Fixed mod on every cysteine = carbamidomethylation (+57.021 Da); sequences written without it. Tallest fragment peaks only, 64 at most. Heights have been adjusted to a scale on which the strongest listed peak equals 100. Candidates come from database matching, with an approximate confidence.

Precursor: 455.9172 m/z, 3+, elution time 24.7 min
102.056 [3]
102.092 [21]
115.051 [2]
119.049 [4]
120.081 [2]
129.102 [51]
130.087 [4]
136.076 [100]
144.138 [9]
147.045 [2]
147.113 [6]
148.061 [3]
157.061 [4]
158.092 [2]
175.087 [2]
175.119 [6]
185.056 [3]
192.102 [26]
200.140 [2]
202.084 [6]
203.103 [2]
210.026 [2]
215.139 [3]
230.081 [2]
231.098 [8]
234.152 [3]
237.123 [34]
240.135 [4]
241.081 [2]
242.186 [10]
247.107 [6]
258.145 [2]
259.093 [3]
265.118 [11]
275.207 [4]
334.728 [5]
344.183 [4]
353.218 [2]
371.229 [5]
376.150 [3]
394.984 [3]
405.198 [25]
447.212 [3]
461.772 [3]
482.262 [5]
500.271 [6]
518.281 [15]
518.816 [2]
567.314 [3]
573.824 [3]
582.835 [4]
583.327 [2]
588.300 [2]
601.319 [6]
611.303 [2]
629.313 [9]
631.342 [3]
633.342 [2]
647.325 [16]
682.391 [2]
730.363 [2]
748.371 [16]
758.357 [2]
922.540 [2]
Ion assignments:
136.076  imm(Y)
129.102  y1-H2O
147.113  y1
202.084  b2
601.319  b10-H2O^2+
582.835  y9^2+
130.087  y1-NH3
275.207  y2
631.342  y10-NH3^2+
567.314  y4
102.056  imm(E)
185.056  b2-NH3
461.772  y7^2+
573.824  y9-H2O^2+
922.540  y7
Best match: SNELNLKYEKK
Conf.: very strong
Molecular formula: C60H100N16O20 | Precursor error: -0.2 ppm | Matched intensity: 39% | Observed mass: 1364.730 Da | Order not fixed by the main ion series: S1-N2, E3-L4, N5-K7, Y8-E9

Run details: The biological source of the sample is Ectocarpus siliculosus. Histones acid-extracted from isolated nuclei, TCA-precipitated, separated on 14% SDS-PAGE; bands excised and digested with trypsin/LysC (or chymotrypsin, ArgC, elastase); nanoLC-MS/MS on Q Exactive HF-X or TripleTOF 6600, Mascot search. Conditions of this sample: strain: Ec32; material: histones from isolated nuclei; extract: acid-extracted histones, SDS-PAGE gel band, protease digest. The proteins were cleaved with trypsin. The fragmentation method was HCD, and the measurements were made on Q Exactive HF-X.